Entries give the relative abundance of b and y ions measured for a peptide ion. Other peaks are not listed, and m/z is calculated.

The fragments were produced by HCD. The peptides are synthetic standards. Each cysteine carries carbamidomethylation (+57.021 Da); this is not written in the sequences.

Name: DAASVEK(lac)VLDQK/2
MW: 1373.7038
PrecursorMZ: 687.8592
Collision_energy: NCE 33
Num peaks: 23
147.11 18 y1
187.07 100 b2
258.11 40 b3
275.17 37 y2
345.14 17 b4
387.19 4 b7^2+
390.20 50 y3
401.74 2 y6^2+
444.21 2 b5
466.26 1 y7^2+
493.26 7 b9^2+
503.28 49 y4
515.79 3 y8^2+
573.25 4 b6
602.35 40 y5
773.37 6 b7
802.47 35 y6
872.44 3 b8
931.51 71 y7
985.52 12 b9
1030.58 30 y8
1117.61 49 y9
1188.65 10 y10

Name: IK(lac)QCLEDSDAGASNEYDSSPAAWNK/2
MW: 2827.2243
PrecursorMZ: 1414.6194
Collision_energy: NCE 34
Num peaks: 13
147.11 18 y1
261.16 44 y2
314.21 64 b2
442.27 34 b3
447.24 52 y3
518.27 31 y4
602.30 23 b4
686.36 100 y6
773.39 31 y7
860.43 31 y8
975.45 16 y9
1138.52 18 y10
1468.63 24 y13

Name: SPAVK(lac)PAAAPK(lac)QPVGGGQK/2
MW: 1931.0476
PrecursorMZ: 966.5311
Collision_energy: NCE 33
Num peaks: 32
147.11 1 y1
185.09 11 b2
256.13 56 b3
275.17 1 y2
332.19 2 y3
355.20 37 b4
389.21 3 y4
446.24 14 y5
534.30 3 y10^2+
545.30 2 y6
555.31 30 b5
569.81 1 y11^2+
605.33 1 y12^2+
642.36 61 y7
652.37 1 b6
689.38 4 y14^2+
694.38 1 b13^2+
723.40 2 b7
770.42 7 y8
789.44 5 y15^2+
794.44 3 b8
865.48 5 b9
970.53 3 y9
1067.58 65 y10
1138.62 19 y11
1209.66 10 y12
1280.70 7 y13
1290.71 1 b12
1377.75 100 y14
1577.86 11 y15
1676.93 1 y16
1747.97 1 y17

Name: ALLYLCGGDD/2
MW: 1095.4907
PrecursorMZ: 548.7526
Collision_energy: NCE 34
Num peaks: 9
134.04 36 y1
185.13 100 b2
249.07 38 y2
298.21 83 b3
363.11 12 y4
461.28 24 b4
523.15 45 y5
574.36 9 b5
636.23 14 y6